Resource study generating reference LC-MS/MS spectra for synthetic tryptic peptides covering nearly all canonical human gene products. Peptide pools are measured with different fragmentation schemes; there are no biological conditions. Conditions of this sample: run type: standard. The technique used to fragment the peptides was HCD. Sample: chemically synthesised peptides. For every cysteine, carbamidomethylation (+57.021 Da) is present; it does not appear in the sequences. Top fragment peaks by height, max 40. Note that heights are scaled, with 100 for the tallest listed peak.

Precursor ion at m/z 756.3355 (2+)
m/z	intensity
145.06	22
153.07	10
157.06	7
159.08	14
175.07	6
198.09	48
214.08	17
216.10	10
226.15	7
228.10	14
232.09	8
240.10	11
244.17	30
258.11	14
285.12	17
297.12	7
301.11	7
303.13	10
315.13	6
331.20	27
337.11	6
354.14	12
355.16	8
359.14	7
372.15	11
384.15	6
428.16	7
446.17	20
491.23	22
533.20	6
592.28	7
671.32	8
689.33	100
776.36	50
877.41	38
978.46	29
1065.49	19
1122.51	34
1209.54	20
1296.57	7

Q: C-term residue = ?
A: K, lysine.

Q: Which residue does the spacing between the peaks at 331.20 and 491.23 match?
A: Subtraction gives 160.03, which matches the residue mass of cysteine (C) with carbamidomethylation (160.03).

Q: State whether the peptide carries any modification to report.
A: Nope.

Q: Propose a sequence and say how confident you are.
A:
1) GSASSGSTTSPTCSPK: confident

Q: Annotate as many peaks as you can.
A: 145.06: b2, 157.06: SS-H2O internal, 159.08: SA internal, 175.07: SS internal, 198.09: b3-H2O, 214.08: SSG-H2O internal, 216.10: b3, 226.15: y2-H2O, 232.09: SSG internal, 244.17: y2, 285.12: b4-H2O, 303.13: b4, 331.20: y3, 359.14: PTC internal, 372.15: b5-H2O, 446.17: SPTC internal, 491.23: y4, 592.28: y5, 671.32: y6-H2O, 689.33: y6, 776.36: y7, 877.41: y8, 978.46: y9, 1065.49: y10, 1122.51: y11, 1209.54: y12, 1296.57: y13